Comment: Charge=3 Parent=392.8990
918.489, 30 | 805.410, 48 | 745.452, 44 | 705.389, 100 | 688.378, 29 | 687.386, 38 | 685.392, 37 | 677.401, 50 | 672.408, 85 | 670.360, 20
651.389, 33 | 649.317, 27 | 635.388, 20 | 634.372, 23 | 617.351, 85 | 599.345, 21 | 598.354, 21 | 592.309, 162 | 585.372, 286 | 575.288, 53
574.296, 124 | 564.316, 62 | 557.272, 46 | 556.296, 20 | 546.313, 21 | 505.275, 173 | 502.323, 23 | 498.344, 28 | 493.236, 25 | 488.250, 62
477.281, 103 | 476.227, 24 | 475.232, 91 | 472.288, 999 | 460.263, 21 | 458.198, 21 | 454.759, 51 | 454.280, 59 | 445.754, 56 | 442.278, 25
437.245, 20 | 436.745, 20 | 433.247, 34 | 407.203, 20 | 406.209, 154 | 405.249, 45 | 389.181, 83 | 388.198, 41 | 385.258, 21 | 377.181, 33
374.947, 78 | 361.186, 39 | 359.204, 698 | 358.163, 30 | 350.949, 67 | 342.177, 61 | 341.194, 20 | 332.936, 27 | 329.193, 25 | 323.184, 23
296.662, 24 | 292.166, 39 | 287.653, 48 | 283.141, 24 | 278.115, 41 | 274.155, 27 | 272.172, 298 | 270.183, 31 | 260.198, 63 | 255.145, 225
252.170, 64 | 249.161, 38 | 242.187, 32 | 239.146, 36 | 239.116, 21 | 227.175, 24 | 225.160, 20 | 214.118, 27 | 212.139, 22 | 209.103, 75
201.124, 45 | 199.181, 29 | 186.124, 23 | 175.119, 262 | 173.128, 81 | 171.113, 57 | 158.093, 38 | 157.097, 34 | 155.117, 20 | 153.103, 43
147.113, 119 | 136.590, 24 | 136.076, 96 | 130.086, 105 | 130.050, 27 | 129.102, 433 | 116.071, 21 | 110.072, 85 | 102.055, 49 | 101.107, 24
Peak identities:
* 175.119 = y1+
* 272.172 = y2+
* 136.590 = y2++
* 359.204 = y3+
* 472.288 = y4+
* 585.372 = y5+
* 672.408 = y6+
* 292.166 = b2+
* 406.209 = b3+
* 505.275 = b4+
* 592.309 = b5+
* 296.662 = b5++
* 705.389 = b6+
* 158.093 = y1-NH3+
* 255.145 = y2-NH3+
* 341.194 = y3-H2O+
* 342.177 = y3-NH3+
* 454.280 = y4-H2O+
* 274.155 = b2-H2O+
* 388.198 = b3-H2O+
* 389.181 = b3-NH3+
* 488.250 = b4-NH3+
* 574.296 = b5-H2O+
* 575.288 = b5-NH3+
* 287.653 = b5-H2O++
* 687.386 = b6-H2O+
* 101.107 = a1+
* 477.281 = a4+
* 564.316 = a5+
* 677.401 = a6+
* 173.128 = int(SI-CO)
* 186.124 = int(NV-CO)
* 199.181 = int(II-CO)
* 201.124 = int(SI)
* 214.118 = int(NV)
* 227.175 = int(II)
* 278.115 = int(YN)
* 377.181 = int(YNV)
* 136.076 = Imm-Y
Candidates, best first:
#1 KYNVSIISPR (very likely, 90%)
PTMs: none | Calculated monoisotopic mass: 1175.6663 Da | Cleavages seen: 8 of 9 | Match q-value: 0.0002 | Organism: Saccharomyces cerevisiae | Order not shown by the fragments: K1-Y2

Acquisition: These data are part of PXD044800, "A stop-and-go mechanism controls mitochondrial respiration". The material is from Saccharomyces cerevisiae. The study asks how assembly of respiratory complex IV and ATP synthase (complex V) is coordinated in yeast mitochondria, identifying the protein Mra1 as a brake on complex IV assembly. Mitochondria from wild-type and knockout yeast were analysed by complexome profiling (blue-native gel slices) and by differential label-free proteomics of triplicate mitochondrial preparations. Conditions of this sample: material: mitochondria. Proteolytic enzyme: trypsin. Instrument: Orbitrap Exploris 480.